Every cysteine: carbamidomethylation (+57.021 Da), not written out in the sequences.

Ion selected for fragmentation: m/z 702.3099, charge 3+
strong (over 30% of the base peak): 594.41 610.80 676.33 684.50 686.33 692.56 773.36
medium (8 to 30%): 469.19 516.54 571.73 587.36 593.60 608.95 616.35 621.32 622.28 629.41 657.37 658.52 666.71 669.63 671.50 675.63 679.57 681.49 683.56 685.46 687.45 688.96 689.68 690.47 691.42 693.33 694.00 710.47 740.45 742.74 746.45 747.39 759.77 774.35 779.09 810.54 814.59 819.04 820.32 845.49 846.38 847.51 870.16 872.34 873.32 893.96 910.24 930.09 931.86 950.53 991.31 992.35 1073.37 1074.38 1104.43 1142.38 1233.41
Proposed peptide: ISTLGDCYYCVSGCPQPK
Match confidence: 99%
Elemental formula: C89H137N23O30S3
Mass error: +0.7 ppm
Explained intensity: 22%
Bonds covered: 7 of 17
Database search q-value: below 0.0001
Stretches of unproven order: I1-D6, C7-Y9, P15-K18
Peak identities: y(7) 773.36; y(6) 686.33; b(11)(2+) 666.71; y(5) 629.41; y(8) 872.34; y(4) 469.19; b(9) 1073.37; y(8)+i 873.32; b(12)(2+) 710.47; y(6)+i 687.45; b(9)+i 1074.38; y(7)+i 774.35; b(6) 587.36; b(14)(2+) 819.04; y(12)(2+) 759.77; b(10) 1233.41

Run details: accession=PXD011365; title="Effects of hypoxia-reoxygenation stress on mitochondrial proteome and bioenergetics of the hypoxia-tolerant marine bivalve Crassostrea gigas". organism=Magallana gigas. Conditions of this sample: material: gill mitochondria; extract: phosphoprotein-enriched mitochondrial proteins. Digestion enzyme: trypsin. Fragment tolerance: 0.5 m/z.